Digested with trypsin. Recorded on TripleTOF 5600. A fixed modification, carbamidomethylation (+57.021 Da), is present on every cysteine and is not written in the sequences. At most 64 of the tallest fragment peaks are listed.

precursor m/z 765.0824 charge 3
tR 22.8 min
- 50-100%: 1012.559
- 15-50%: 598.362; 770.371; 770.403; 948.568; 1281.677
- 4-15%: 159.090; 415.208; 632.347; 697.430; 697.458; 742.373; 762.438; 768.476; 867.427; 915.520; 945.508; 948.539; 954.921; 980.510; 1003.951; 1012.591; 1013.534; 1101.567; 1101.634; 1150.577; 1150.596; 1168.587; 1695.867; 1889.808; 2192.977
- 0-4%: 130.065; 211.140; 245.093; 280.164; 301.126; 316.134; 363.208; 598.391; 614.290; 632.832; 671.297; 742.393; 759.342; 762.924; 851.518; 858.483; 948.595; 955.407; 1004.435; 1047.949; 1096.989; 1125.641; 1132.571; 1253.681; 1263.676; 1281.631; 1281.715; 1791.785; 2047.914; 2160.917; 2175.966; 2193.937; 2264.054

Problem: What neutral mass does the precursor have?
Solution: In daltons, 2292.225, from (m/z − 1.00728) × 3.

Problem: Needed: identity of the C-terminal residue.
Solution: R, that is, arginine.

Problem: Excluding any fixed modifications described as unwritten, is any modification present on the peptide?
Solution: Yes. Modification list: oxidation on M14.

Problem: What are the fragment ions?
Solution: 598.362 y5, 697.430 y6 +V, 768.476 y7 +A, 915.520 y8 +M[Oxidation], 1012.559 y9 +P, 1125.641 y10 +L, 762.438 y14^2+, 301.126 b2 +YH, 614.290 b5 +EAL, 671.297 b6 +G, 770.371 b7 +V, 867.427 b8 +P, 980.510 b9 +I, 1168.587 b11 +ST, 1281.677 b12 +L, 1695.867 b16, 1150.596 b11-H2O, 1263.676 b12-H2O, 632.347 b12-H2O^2+, 1253.681 a12, 245.093 int. PM[Oxidation]

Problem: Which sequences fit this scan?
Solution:
  YHEALGVPISTLPM[Oxidation]AVPVNLR, probability 99%